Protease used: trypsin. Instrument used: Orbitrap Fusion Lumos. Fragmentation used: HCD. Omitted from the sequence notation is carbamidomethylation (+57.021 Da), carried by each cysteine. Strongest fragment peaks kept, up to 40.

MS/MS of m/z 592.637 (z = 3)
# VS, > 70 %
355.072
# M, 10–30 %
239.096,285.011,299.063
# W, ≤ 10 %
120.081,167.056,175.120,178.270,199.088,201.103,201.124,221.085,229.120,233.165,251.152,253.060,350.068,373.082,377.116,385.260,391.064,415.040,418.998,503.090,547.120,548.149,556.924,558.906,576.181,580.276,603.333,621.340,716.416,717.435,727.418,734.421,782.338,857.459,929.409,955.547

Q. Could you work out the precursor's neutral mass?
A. Result 1774.889 Da; calc: (m/z − 1.00728) × 3.

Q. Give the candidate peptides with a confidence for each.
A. HLPVSSLLFSDEEFR, very high

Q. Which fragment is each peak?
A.
m/z 175.120: y1
m/z 580.276: y4
m/z 782.338: y6
m/z 929.409: y7
m/z 251.152: b2
m/z 621.340: b6
m/z 734.421: b7
m/z 603.333: b6-H2O
m/z 716.416: b7-H2O
m/z 120.081: immonium F

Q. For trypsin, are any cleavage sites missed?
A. Missed sites: 0.

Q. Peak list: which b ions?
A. b2, b6 and b7.

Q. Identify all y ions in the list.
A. y1, y4, y6 and y7.